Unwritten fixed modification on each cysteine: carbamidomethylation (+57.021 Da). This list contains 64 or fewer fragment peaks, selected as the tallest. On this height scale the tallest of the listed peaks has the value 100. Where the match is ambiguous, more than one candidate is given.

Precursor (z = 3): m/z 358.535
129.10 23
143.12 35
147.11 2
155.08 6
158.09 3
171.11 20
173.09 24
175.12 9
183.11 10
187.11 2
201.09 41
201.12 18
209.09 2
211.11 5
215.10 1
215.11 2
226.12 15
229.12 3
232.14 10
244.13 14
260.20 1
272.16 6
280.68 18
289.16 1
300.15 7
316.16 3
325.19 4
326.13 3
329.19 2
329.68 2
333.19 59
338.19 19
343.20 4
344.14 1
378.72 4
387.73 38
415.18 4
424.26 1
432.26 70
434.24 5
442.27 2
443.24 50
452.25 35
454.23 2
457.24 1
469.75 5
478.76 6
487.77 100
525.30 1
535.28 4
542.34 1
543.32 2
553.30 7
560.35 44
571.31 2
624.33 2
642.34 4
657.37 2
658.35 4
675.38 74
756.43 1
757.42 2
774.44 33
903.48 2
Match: VAEVDKVTGR
How sure: 99%
Lower-ranked matches: -
Calculated monoisotopic mass: 1072.5877 Da
Intensity explained: 90%
Bond coverage: 9 of 9
Observed mass: 1072.583 Da
Order not fixed by the main ion series: none
Ions assigned: y1 (175.12); y2 (232.14); y3 (333.19); y4 (432.26); y5 (560.35); y5^2 (280.68); y6 (675.38); y6^2 (338.19); y7 (774.44); y7^2 (387.73); y8 (903.48); y8^2 (452.25); y9^2 (487.77); b2 (171.11); b3 (300.15); b6 (642.34); y1-NH3 (158.09); y2-NH3 (215.11); y3-NH3 (316.16); y5-H2O (542.34); y5-NH3 (543.32); y6-H2O (657.37); y6-NH3 (658.35); y6-H2O^2 (329.19); y6-NH3^2 (329.68); y7-H2O (756.43); y7-NH3 (757.42); y7-H2O^2 (378.72); y8-H2O^2 (443.24); y9-H2O^2 (478.76); b6-H2O (624.33); a2 (143.12); internal-AE-CO (173.09); internal-VT-H2O (183.11); internal-VD-CO (187.11); internal-AE (201.09); internal-VT (201.12); internal-EV-H2O (211.11); internal-VD (215.10); internal-EV (229.12); internal-DK (244.13); internal-EVD-H2O (326.13); internal-VDK (343.20); internal-EVD (344.14); internal-AEVD (415.18); internal-VDKV (442.27)

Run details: The sample analysed here came from Homo sapiens. Peptides were fragmented with HCD.